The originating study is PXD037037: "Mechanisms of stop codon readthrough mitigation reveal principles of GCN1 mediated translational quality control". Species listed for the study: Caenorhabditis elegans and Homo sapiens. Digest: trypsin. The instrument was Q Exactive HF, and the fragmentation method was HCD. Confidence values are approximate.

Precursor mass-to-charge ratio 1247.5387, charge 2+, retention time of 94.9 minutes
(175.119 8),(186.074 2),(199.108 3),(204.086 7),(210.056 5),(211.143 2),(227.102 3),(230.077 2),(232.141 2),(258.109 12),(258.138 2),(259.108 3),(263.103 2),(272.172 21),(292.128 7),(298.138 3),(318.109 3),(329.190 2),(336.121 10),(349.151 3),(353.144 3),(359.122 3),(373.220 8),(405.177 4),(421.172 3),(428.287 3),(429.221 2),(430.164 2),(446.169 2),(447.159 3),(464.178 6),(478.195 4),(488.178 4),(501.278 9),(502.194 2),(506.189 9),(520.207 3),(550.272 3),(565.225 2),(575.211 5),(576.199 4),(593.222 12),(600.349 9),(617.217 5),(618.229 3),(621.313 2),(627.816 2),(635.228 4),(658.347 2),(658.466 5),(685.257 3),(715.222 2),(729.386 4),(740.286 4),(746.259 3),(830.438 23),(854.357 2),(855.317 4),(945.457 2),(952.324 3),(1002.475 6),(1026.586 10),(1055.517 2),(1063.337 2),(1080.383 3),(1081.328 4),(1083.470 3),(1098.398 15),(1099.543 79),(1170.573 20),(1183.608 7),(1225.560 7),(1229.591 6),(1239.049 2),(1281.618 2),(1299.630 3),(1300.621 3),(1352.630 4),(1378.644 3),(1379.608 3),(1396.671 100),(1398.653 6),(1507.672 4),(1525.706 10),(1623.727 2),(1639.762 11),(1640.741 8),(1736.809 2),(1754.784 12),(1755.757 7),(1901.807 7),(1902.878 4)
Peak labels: [(1396.671, "y13"), (1099.543, "y10"), (830.438, "y7"), (272.172, "y2"), (1170.573, "y11"), (1098.398, "b9"), (1754.784, "y16"), (258.109, "int(QE)"), (593.222, "b5"), (1639.762, "y15"), (336.121, "b3"), (1525.706, "y14"), (506.189, "int(EFDN)"), (501.278, "y4"), (600.349, "y5"), (175.119, "y1"), (373.220, "y3"), (292.128, "int(YQ)"), (464.178, "b4"), (1002.475, "y9"), (575.211, "b5-H2O"), (729.386, "y6"), (855.317, "b7"), (405.177, "int(QEF)"), (740.286, "b6"), (478.195, "int(GYQE)"), (576.199, "b5-NH3"), (1378.644, "y13-H2O"), (520.207, "int(QEFD)"), (1080.383, "b9-H2O"), (952.324, "b8-NH3"), (199.108, "int(TP)"), (298.138, "int(PEA)"), (349.151, "int(GYQ)"), (359.122, "int(DNE)"), (447.159, "b4-NH3"), (1299.630, "y12"), (318.109, "b3-H2O"), (421.172, "int(YQE)"), (227.102, "int(EP)"), (565.225, "a5"), (1281.618, "y12-H2O"), (263.103, "int(FD)"), (446.169, "b4-H2O"), (230.077, "int(DN)"), (945.457, "y8")]
Assignment: DGYQEFDNEPEAPGDTEVQTPR
Probability: 0.99
Chemical formula: C105H152N28O43; Monoisotopic mass: 2493.0568 Da; Precursor error: +2.4 ppm; Matched intensity: 73%; Backbone bonds with an ion: 19 of 21; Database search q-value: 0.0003; Source protein: Amino acid transporter transmembrane domain-containing protein (slc-36.1, O45936); Residues: 7-28; Observed mass: 2493.063 Da; Order not fixed by the main ion series: D1-Y3